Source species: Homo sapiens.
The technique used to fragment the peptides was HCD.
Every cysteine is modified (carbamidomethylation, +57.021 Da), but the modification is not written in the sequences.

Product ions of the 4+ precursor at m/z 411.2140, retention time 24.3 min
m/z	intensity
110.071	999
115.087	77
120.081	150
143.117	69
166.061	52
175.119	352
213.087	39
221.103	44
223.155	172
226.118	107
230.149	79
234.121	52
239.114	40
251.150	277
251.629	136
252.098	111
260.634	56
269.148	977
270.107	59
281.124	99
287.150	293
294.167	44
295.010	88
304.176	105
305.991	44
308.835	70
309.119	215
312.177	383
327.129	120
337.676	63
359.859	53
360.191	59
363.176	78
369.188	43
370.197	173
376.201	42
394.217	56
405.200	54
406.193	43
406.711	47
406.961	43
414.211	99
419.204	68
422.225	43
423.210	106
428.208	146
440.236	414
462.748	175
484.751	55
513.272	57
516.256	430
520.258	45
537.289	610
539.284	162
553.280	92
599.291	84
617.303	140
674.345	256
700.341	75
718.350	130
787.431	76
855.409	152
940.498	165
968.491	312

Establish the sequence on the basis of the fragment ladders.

The 4+ precursor ion, m/z 411.2140, has neutral mass 1640.827 Da.

y ladder (C-terminus first), start = water + proton (19.018):
y1 175.119: +156.101 = R
y2 312.177: +137.058 = H
y3 440.236: +128.059 = Q
y4 537.289: +97.053 = P
y5 674.345: +137.056 = H
y6 787.431: +113.086 = L/I
Whole peptide (MH+) minus the last y ion: 854.40 = an open gap

b-ion series, N-terminus onward, starting at 1.007 (a proton):
b2 304.176: +303.169 = a gap that could be F + R
b4 516.256: +212.080 = a gap that could be D + P
b5 617.303: +101.047 = T
b6 718.350: +101.047 = T
b7 855.409: +137.059 = H
b8 968.491: +113.082 = L/I

These steps get as far as <gap 303.169><gap 212.080>TTHLHPQHR, leaving the gaps open. Each L may be isoleucine.

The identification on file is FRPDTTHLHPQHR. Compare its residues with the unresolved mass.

FR accounts for the 303.169 gap (calc. 303.170).
PD accounts for the 212.080 gap (calc. 212.080).
Its calculated mass is 1640.828 Da, and the precursor gives 1640.827.

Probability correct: 0.99
Annotation: 110.071 [immonium H], 120.081 [immonium F], 175.119 [y1], 213.087 [PD internal], 221.103 [TH-H2O internal], 223.155 [HL-CO internal], 226.118 [PQ internal], 239.114 [TH internal], 251.150 [HL internal], 260.634 [y4-NH3^2], 269.148 [y4^2], 287.150 [b2-NH3], 294.167 [y2-H2O], 304.176 [b2], 308.835 [y7^3], 312.177 [y2], 337.676 [y5^2], 363.176 [HPQ internal], 369.188 [b9^3], 376.201 [y9^3], 394.217 [y6^2], 406.711 [precursor-H2O^4], 406.961 [precursor-NH3^4], 419.204 [b7-H2O^2], 422.225 [y3-H2O], 423.210 [y3-NH3], 428.208 [b7^2], 440.236 [y3], 462.748 [y7^2], 484.751 [b8^2], 513.272 [y8^2], 516.256 [b4], 520.258 [y4-NH3], 537.289 [y4], 553.280 [b9^2], 599.291 [b5-H2O], 617.303 [b5], 674.345 [y5], 700.341 [b6-H2O], 718.350 [b6], 787.431 [y6], 855.409 [b7], 940.498 [a8], 968.491 [b8]